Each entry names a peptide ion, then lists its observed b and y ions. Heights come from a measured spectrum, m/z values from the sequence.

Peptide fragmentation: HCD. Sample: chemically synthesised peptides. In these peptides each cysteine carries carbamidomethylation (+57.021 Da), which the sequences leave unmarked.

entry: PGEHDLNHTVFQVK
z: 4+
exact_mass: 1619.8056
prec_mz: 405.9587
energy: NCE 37
x: [147.113,155.081,211.095,246.181,261.158,268.609,284.124,300.803,325.151,334.486,374.240,382.172,421.183,450.702,501.225,521.308,536.210,620.377,649.294,721.424,763.337,900.396]
ab: [1000,338,364,805,39,597,273,143,169,104,182,221,325,468,377,805,610,299,234,156,468,39]
ann: ["y1","b2","b4++","y2","y4++","b5++","b3","b8+++","b6++","b9+++","y3","b7++","b4","b8++","b9++","y4","b5","y5","b6","y6","b7","b8"]

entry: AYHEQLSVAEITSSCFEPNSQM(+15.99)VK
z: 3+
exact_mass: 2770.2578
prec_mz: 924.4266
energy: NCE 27
x: [147.113,246.181,372.167,393.217,410.205,464.730,474.726,500.248,501.209,521.275,548.261,564.770,608.307,621.312,628.276,629.268,671.836,715.352,722.350,742.352,765.832,819.403,822.374,829.384,928.452,948.445,976.938,999.489,1025.465,1095.514,1128.532,1241.616,1255.545,1429.609,1530.656,1952.870]
ab: [70,30,20,90,200,20,10,70,40,40,20,190,90,90,30,60,200,20,40,120,10,1000,10,70,130,280,20,160,20,270,390,180,140,120,70,20]
ann: ["y1","y2","b3","y3","y7++","b8++","y8++","b9++","b4","y4","y9++","b10++","y5","b11++","y10++","b5","b12++","b13++","y6","b6","y13++","y7","y14++","b7","b8","y8","b17++","b9","b18++","y9","b10","b11","y10","y12","y13","b17"]

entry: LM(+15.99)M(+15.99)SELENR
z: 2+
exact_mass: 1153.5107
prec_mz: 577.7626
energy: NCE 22
x: [175.119,261.127,289.162,408.162,418.204,447.703,495.194,521.221,531.289,624.237,660.331,737.321,747.363,866.363,894.399,980.406,1041.434]
ab: [50,570,210,170,180,70,60,720,240,120,130,60,340,70,1000,20,30]
ann: ["y1","b2","y2","b3","y3","y7++","b4","y8++","y4","b5","y5","b6","y6","b7","y7","b8","y8"]

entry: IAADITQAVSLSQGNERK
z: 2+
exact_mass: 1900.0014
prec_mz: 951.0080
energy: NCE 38
x: [147.113,185.128,256.166,303.214,371.193,484.277,603.321,731.379,818.411,931.496,1018.528,1117.596,1188.633,1316.692,1417.739]
ab: [170,740,150,180,940,100,240,70,540,290,1000,690,930,450,560]
ann: ["y1","b2","b3","y2","b4","b5","y5","y6","y7","y8","y9","y10","y11","y12","y13"]

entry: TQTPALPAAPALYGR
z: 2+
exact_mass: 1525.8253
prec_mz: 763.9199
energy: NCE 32
x: [230.114,232.140,331.161,395.204,458.256,499.251,514.798,598.843,612.335,649.367,676.378,747.415,818.452,915.505,1028.589,1099.626,1196.679,1297.726]
ab: [240,10,110,10,50,20,20,20,30,10,120,40,40,1000,80,50,370,70]
ann: ["b2","y2","b3","y3","y9++","b5","y10++","y12++","b6","y13++","y6","y7","y8","y9","y10","y11","y12","y13"]

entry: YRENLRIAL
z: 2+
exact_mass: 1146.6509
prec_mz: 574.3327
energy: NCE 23
x: [132.102,203.139,320.172,416.725,449.214,473.267,508.785,563.257,699.451,828.494]
ab: [210,400,300,750,270,340,1000,340,460,800]
ann: ["y1","y2","b2","b6++","b3","b7++","b8++","b4","y6","y7"]

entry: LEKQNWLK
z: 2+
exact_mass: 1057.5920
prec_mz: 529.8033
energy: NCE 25
x: [147.113,243.134,260.197,371.229,400.208,408.740,446.276,456.751,473.261,499.287,560.319,613.330,688.378,799.410,816.473,912.494,945.515]
ab: [350,410,110,40,30,1000,60,30,450,70,170,40,410,120,780,200,160]
ann: ["y1","b2","y2","b3","b6++","y6++","y3","b7++","y7++","b4","y4","b5","y5","b6","y6","b7","y7"]

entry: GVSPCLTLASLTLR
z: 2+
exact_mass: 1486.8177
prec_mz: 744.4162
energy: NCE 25
x: [157.097,175.119,244.129,389.251,502.335,574.329,589.367,614.297,622.855,660.404,666.371,715.344,773.488,828.428,874.536,899.466,987.620,1147.650,1244.703,1331.735]
ab: [40,10,40,30,20,20,70,30,1000,100,370,20,70,20,130,10,60,30,110,20]
ann: ["b2","y1","b3","y3","y4","y10++","y5","b6","y11++","y6","y12++","b7","y7","b8","y8","b9","y9","y10","y11","y12"]

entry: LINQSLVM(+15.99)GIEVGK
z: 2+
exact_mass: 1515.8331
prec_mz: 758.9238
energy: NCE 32
x: [147.113,204.134,227.175,303.203,341.218,432.245,469.277,545.329,556.309,602.351,669.393,749.386,768.461,848.455,961.539,972.518,1048.571,1176.629,1290.672,1403.756]
ab: [390,920,770,440,280,610,100,100,150,700,50,910,40,810,610,60,1000,760,600,80]
ann: ["y1","y2","b2","y3","b3","y4","b4","y5","b5","y6","b6","y7","b7","y8","y9","b9","y10","y11","y12","y13"]